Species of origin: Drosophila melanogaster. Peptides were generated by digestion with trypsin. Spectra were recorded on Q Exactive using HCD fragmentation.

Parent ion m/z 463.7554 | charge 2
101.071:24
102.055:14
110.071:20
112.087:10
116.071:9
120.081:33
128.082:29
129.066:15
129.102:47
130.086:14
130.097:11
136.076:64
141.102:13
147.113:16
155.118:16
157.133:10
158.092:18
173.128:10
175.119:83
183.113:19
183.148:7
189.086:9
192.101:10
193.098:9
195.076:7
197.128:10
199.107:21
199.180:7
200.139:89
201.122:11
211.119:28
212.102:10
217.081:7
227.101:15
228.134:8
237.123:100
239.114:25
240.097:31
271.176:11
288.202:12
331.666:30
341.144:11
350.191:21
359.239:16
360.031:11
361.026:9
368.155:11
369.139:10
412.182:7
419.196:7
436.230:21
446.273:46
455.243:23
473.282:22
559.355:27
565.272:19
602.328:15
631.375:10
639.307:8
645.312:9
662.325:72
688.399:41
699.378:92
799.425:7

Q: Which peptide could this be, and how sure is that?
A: {"NIPENALR": "near certain"}

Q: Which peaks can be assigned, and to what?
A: imm(E) (102.06) | imm(R-NH3) (112.09) | y1-NH3 (158.09) | y1 (175.12) | a2 (200.14) | b2 (228.13) | y2-NH3 (271.18) | y2 (288.20) | internal PEN (341.14) | y6²⁺ (350.19) | y3 (359.24) | internal PENA (412.18) | parent-NH3²⁺ (455.24) | y4 (473.28) | y5 (602.33) | b6 (639.31) | y6 (699.38)

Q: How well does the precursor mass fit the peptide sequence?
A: That is an error of -2.0 ppm, since the calculated m/z is 463.7563.

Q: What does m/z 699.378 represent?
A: The peak at m/z 699.378 comes from y6, that is, the last 6 residues (PENALR), charge 1+.